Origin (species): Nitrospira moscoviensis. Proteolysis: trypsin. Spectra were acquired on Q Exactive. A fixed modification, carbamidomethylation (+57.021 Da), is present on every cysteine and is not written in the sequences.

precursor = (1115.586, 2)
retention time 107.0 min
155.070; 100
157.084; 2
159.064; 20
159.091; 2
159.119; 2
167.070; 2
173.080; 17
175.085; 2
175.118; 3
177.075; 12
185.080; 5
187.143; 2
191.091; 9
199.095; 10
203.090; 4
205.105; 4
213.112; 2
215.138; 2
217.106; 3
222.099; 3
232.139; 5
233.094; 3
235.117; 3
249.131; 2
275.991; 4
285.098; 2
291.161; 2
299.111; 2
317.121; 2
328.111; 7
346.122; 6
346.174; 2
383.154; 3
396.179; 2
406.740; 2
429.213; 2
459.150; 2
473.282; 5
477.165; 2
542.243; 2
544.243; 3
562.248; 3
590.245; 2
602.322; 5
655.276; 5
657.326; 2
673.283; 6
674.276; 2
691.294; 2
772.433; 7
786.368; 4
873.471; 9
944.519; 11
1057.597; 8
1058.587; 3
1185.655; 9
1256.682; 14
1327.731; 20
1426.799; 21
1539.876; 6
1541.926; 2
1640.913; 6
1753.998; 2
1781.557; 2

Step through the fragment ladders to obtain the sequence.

The precursor m/z of 1115.586 at charge 2+ translates to a neutral mass of 2229.157 Da.

We read the y series from the C-terminus, starting from water plus a proton (19.018):
y1 175.118: +156.100 = R
y2 232.139: +57.021 = G
y4 473.282: +241.143 = maybe L/I + Q; order not shown
y5 602.322: +129.040 = E
y7 772.433: +170.111 = maybe A + V, or G + L/I; order not shown
y8 873.471: +101.038 = T
y9 944.519: +71.048 = A
y10 1057.597: +113.078 = L/I
y11 1185.655: +128.058 = Q
y12 1256.682: +71.027 = A
y13 1327.731: +71.049 = A
y14 1426.799: +99.068 = V
y15 1539.876: +113.077 = L/I
y16 1640.913: +101.037 = T
y17 1753.998: +113.085 = L/I
What remains between the final y ion and the whole peptide (MH+)? 476.17 = unidentified residues

b series read N-terminus first; origin at a proton (1.007):
b? 346.122: +345.115 = unidentified residues
b? 477.165: +131.043 = M
b? 590.245: +113.080 = L/I
b? 691.294: +101.049 = T

What the steps support is (345.115 Da)MLTLVAAQLAT(170.111 Da)E(241.143 Da)GR; they leave the rest open. Any L could be I.

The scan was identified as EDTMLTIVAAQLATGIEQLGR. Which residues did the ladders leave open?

Gap 345.115 -> EDT (345.117)
Gap 170.111 -> GI (170.106)
Gap 241.143 -> QL (241.143)
Peptide mass: 2229.167 Da (calculated).

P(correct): 0.99
Ion assignments:
y1	175.12
y2	232.14
b3-H2O	328.11
b3	346.12
b4-H2O	459.15
y4	473.28
b4	477.17
a5	562.25
b5	590.25
y5	602.32
b6-H2O	673.28
b6	691.29
y7	772.43
b7-H2O	786.37
y8	873.47
y9	944.52
y10	1057.60
y11	1185.66
y12	1256.68
y13	1327.73
y14	1426.80
y15	1539.88
y16	1640.91
y17	1754.00